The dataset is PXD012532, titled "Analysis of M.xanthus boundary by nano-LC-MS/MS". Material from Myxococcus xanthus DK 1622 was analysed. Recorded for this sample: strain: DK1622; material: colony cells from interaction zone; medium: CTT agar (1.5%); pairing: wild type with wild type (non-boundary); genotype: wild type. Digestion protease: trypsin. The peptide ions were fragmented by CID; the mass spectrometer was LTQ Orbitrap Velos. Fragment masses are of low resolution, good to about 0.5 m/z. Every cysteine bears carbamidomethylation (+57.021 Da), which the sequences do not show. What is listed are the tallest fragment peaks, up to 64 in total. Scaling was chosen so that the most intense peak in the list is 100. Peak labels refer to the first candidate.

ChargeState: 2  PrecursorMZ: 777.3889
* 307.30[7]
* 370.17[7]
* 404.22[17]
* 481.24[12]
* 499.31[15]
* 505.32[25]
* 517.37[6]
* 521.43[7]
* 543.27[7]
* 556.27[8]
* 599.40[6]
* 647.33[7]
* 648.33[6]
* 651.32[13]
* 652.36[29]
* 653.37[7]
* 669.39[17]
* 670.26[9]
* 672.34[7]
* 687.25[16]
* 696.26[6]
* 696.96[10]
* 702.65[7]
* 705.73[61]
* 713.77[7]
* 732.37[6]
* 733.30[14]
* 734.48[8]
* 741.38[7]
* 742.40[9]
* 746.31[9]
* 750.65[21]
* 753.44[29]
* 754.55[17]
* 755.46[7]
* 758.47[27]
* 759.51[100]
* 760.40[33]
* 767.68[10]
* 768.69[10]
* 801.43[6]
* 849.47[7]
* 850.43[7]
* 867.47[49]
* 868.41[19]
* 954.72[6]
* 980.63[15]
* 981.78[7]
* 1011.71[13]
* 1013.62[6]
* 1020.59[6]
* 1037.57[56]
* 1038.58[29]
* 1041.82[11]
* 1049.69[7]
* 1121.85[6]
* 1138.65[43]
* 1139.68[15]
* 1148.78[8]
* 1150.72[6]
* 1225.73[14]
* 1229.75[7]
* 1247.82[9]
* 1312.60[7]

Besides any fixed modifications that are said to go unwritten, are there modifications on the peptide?
None to report.

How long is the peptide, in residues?
A total of 16 residues.

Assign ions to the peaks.
404.22 → y4
505.32 → y5 +T
652.36 → y6 +F
753.44 → y7 +T
867.47 → y8 +N
980.63 → y9 +L
1037.57 → y10 +G
1138.65 → y11 +T
1225.73 → y12 +S
1312.60 → y13 +S
705.73 → y14++ +P
517.37 → b6
687.25 → b8 +GL
801.43 → b9 +N
1150.72 → b12 +TFT
849.47 → y8-H2O
1020.59 → y10-NH3
499.31 → b6-H2O
556.27 → b7-H2O
669.39 → b8-H2O
768.69 → prec-H2O++
653.37 → y6 13C
670.26 → b8-H2O 13C
754.55 → y7 13C
868.41 → y8 13C
981.78 → y9 13C
1038.58 → y10 13C
1139.68 → y11 13C

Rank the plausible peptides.
SGPSSTGLNTFTGTAR [fairly confident]

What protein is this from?
Alginate export domain-containing protein (MXAN_0219, Q1DFS2), residues 353 to 368.